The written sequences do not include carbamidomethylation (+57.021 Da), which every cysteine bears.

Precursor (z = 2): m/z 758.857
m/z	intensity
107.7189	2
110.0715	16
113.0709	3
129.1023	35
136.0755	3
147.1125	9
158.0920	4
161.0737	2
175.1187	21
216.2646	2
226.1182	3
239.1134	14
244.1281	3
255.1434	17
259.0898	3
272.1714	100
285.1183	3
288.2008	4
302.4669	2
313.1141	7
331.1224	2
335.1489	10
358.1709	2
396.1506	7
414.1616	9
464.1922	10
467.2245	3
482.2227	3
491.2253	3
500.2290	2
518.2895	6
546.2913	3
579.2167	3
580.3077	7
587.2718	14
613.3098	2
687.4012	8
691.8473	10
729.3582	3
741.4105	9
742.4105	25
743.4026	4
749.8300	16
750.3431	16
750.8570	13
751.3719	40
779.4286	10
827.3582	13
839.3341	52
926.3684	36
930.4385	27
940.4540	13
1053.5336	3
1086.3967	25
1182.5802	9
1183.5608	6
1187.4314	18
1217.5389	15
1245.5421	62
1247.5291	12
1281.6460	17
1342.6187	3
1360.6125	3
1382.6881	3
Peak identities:
y1 175.1187
y2 272.1714
y10 930.4385
b6 587.2718
b14 1245.5421
y1-NH3 158.0920
y2-NH3 255.1434
y13-H2O 1182.5802
y13-NH3 1183.5608
a2 161.0737
a14 1217.5389
precursor-NH3²⁺ 750.3431
Potential peptides:
1. GMQGGRPGGGFGGEPR (uncertain, 60%)

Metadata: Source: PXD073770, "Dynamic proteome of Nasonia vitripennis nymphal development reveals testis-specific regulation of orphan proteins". The sample was obtained from Nasonia vitripennis. Cleaved with trypsin. Run on Q Exactive HF.